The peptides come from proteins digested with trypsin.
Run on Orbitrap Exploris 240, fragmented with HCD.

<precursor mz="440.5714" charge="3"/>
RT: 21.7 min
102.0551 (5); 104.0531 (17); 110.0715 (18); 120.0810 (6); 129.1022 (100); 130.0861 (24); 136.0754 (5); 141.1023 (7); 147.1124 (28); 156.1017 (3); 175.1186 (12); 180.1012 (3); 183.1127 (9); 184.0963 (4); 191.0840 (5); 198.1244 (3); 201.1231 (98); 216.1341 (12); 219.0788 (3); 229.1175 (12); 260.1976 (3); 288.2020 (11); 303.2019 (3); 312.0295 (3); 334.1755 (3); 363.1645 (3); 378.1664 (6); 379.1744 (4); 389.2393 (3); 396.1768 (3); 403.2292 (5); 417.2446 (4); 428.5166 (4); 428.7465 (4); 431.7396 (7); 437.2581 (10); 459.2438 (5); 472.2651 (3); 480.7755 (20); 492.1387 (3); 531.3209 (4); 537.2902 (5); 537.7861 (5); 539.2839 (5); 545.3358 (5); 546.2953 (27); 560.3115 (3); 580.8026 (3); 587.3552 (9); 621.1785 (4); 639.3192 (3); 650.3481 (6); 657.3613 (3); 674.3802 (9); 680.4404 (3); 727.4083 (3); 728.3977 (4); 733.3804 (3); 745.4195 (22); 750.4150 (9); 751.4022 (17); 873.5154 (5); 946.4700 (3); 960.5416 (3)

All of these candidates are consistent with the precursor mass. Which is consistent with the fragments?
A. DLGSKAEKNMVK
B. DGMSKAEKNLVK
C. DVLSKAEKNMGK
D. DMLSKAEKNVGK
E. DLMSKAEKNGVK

E, which is DLMSKAEKNGVK. Totals of matched b and y ions: 3 for A, 1 for B, 1 for C, 10 for D and 12 for E.

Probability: 99%
Annotated peaks: 147.1124 y1 | 303.2019 y3 | 417.2446 y4 | 545.3358 y5 | 674.3802 y6 | 745.4195 y7 | 873.5154 y8 | 437.2581 y8(2+) | 960.5416 y9 | 480.7755 y9(2+) | 546.2953 y10(2+) | 229.1175 b2 | 129.1022 y1-18 | 130.0861 y1-17 | 727.4083 y7-18 | 728.3977 y7-17 | 428.7465 y8-17(2+) | 472.2651 y9-17(2+) | 537.2902 y10-18(2+) | 537.7861 y10-17(2+) | 201.1231 a2 | 191.0840 int(MS-28) | 198.1244 int(SK-18) | 216.1341 int(SK) | 219.0788 int(MS) | 102.0551 imm E | 104.0531 imm M